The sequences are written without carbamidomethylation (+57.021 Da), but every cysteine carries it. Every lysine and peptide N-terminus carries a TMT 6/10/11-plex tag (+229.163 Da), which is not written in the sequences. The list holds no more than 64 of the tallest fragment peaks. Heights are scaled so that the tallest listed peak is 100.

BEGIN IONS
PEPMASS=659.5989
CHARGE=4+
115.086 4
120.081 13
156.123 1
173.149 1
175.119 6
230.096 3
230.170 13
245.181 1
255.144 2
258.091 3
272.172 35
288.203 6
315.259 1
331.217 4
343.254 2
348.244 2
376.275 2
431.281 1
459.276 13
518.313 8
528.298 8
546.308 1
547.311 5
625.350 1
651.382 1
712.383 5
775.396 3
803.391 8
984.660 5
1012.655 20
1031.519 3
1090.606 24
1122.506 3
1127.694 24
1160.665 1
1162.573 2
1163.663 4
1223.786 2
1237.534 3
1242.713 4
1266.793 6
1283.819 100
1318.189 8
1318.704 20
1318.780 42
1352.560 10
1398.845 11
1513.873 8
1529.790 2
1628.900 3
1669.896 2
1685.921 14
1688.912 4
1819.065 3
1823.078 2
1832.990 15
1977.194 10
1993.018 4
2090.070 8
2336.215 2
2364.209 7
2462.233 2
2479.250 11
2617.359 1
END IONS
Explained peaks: {"120.08": "immonium F", "175.12": "y1", "230.10": "int(PC-CO)", "230.17": "intact tag", "255.14": "y2-NH3", "258.09": "int(PC)", "272.17": "y2", "331.22": "b1", "431.28": "a2", "459.28": "b2", "518.31": "a3", "528.30": "b3-H2O", "546.31": "b3", "625.35": "b4-H2O", "775.40": "a5", "803.39": "b5", "1012.66": "int(PAKKE)", "1122.51": "b8", "1237.53": "b9", "1266.79": "y7-NH3", "1283.82": "y7", "1318.19": "p^2", "1352.56": "b10", "1398.85": "y8", "1513.87": "y9", "1628.90": "y10", "1685.92": "y11", "1832.99": "y12", "1993.02": "y13", "2090.07": "y14", "2336.22": "a15", "2364.21": "b15"}
Assignment: TQSPCFGDDDPAKKEPR (very strong, 99%)
PTMs: only the fixed ones
Neutral mass: 2634.366 Da

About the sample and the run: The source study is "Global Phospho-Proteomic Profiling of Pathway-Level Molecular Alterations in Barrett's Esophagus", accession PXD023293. Species: Homo sapiens. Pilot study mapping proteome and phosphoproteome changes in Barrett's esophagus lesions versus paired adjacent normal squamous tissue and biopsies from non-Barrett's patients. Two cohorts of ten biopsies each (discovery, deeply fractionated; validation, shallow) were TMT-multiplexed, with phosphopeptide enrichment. Digestion: trypsin. Note that the instrument was Q Exactive HF-X. Charge deconvolution was applied to those fragments whose charge was readable.